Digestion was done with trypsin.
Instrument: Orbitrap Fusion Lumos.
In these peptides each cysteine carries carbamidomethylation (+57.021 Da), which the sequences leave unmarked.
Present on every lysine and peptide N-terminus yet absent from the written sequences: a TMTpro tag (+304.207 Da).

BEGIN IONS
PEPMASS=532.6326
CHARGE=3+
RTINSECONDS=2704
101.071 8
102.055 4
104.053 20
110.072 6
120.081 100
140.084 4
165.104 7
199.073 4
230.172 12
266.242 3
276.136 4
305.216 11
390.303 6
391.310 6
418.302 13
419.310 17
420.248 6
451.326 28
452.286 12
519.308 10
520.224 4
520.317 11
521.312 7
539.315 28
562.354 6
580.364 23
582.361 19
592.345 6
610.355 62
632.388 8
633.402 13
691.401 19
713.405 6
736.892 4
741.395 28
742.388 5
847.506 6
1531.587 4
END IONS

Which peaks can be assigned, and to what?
{"y1 +K": 451.326, "y2 +E": 580.364, "b1 +F": 452.286, "b2 +S": 539.315, "b3 +A": 610.355, "b4 +M": 741.395, "y2-H2O": 562.354, "y3-NH3": 691.401, "b2-H2O": 521.312, "b3-H2O": 592.345, "a3": 582.361, "a4": 713.405, "int(FQ)": 276.136, "immonium Q": 101.071, "immonium E": 102.055, "immonium M": 104.053, "immonium F": 120.081, "tag ion": 305.216}

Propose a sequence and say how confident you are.
FSAMFQEK [99%]